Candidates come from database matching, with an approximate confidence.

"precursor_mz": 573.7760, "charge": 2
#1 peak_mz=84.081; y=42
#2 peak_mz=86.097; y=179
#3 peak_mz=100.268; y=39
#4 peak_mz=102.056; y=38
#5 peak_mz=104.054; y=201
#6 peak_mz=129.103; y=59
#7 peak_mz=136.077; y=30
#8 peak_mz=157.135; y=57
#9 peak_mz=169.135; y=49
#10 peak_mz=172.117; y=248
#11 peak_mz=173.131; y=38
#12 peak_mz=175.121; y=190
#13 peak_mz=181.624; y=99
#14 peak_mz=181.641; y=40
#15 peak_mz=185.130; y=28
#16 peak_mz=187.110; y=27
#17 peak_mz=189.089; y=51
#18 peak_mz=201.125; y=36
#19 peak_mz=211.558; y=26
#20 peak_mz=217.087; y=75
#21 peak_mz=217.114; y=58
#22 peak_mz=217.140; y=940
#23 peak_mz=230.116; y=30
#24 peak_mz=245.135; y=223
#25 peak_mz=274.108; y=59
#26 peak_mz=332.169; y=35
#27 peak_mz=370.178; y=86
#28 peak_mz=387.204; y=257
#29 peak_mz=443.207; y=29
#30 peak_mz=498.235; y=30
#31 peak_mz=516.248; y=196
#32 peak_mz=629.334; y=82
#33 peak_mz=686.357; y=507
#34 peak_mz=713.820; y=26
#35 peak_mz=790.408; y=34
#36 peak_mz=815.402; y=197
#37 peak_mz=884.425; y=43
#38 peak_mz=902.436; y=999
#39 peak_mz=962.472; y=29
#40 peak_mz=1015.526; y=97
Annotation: {"y1": 175.121, "y3": 387.204, "y4": 516.248, "y5": 629.334, "y6": 686.357, "y7": 815.402, "y8": 902.436, "y9": 1015.526, "b2": 245.135, "b3": 332.169, "y3-NH3": 370.178, "y4-H2O": 498.235, "y8-H2O": 884.425, "y8-NH3++": 443.207, "a2": 217.140, "int. LS-CO": 173.131, "int. SE-CO": 189.089, "int. LS": 201.125, "int. SE": 217.087, "int. SEG": 274.108, "Imm-L/I": 86.097, "Imm-E": 102.056, "Imm-M": 104.054}
What it could be:
1. MLSEGIEPDR 99%
Modifications: none; Explained intensity: 83%; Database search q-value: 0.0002; Order taken from the database: P8-D9

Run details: Source species: Arabidopsis thaliana. Experimental condition: genotype: DCS3 overexpression (HA tag); treatment: immunoprecipitation bait DCS3 (HA tag). The peptides come from proteins digested with trypsin. Acquired on Orbitrap Fusion with HCD.